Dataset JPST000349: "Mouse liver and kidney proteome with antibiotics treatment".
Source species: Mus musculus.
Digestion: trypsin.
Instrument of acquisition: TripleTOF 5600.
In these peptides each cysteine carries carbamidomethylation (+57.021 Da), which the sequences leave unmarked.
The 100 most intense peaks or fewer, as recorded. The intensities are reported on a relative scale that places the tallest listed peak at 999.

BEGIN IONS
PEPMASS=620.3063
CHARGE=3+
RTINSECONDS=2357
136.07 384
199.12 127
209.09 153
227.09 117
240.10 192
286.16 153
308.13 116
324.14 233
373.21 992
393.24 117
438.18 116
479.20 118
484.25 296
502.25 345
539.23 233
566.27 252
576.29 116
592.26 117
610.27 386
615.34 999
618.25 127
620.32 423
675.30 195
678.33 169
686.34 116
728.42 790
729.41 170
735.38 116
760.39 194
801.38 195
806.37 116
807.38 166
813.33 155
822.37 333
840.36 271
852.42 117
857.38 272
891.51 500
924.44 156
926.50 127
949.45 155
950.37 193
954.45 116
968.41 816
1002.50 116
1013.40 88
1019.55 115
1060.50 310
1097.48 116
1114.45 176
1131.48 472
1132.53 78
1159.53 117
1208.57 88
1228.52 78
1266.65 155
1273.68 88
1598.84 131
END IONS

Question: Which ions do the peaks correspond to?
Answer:
373.21 → y3
502.25 → y4
615.34 → y5
728.42 → y6
1019.55 → y8
539.23 → b4
610.27 → b5
840.36 → b7
968.41 → b8
1131.48 → b9
1002.50 → y8-NH3
592.26 → b5-H2O
1114.45 → b9-NH3
324.14 → internal WH
136.07 → Imm-Y

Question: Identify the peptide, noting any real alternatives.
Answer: TNWHATEQYIIEPEK
P(correct): 0.99
Other candidates: none found